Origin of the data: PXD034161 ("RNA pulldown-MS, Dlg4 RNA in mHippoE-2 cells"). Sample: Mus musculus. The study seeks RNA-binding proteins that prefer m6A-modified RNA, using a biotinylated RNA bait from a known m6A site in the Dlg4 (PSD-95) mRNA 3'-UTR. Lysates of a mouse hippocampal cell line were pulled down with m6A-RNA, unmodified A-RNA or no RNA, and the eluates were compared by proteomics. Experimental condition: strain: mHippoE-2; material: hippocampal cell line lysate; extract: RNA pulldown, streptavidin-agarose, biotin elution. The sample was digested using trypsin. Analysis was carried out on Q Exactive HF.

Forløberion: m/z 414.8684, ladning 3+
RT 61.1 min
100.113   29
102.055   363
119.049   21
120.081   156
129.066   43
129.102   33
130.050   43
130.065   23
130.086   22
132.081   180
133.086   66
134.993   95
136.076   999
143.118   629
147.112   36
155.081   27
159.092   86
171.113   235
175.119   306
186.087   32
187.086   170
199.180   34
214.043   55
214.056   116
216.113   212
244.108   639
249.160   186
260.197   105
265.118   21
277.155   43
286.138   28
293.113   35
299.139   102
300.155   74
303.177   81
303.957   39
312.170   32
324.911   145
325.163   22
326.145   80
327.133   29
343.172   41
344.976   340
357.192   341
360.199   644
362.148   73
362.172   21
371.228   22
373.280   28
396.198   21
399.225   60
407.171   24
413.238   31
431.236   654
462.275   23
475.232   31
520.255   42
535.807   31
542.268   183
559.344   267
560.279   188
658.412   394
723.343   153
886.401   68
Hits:
1. GWLYYEAGQR 99%
Modified residues: none
Elemental formula: C58H79N15O16
Monoisotopic mass: 1241.5829 Da
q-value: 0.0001
Measured neutral mass: 1241.583 Da
Order not fixed by the main ion series: G1-W2
Peaks accounted for:
100.113   29 n/a
102.055   363 E immonium
119.049   21 n/a
120.081   156 n/a
129.066   43 int(AG)
129.102   33 n/a
130.050   43 n/a
130.065   23 n/a
130.086   22 n/a
132.081   180 n/a
133.086   66 n/a
134.993   95 n/a
136.076   999 Y immonium
143.118   629 n/a
147.112   36 n/a
155.081   27 n/a
159.092   86 W immonium
171.113   235 n/a
175.119   306 y1
186.087   32 int(GQ)
187.086   170 n/a
199.180   34 n/a
214.043   55 n/a
214.056   116 n/a
216.113   212 a2
244.108   639 b2
249.160   186 int(LY-CO)
260.197   105 n/a
265.118   21 int(YE-CO)
277.155   43 int(LY)
286.138   28 n/a
293.113   35 int(YE)
299.139   102 int(YY-CO)
300.155   74 n/a
303.177   81 y2
303.957   39 n/a
312.170   32 n/a
324.911   145 n/a
325.163   22 n/a
326.145   80 n/a
327.133   29 int(YY)
343.172   41 y3-NH3
344.976   340 n/a
357.192   341 b3
360.199   644 y3
362.148   73 n/a
362.172   21 y6²⁺
371.228   22 n/a
373.280   28 n/a
396.198   21 n/a
399.225   60 n/a
407.171   24 n/a
413.238   31 n/a
431.236   654 y4
462.275   23 n/a
475.232   31 n/a
520.255   42 b4
535.807   31 n/a
542.268   183 y5-H2O
559.344   267 n/a
560.279   188 y5
658.412   394 n/a
723.343   153 y6
886.401   68 y7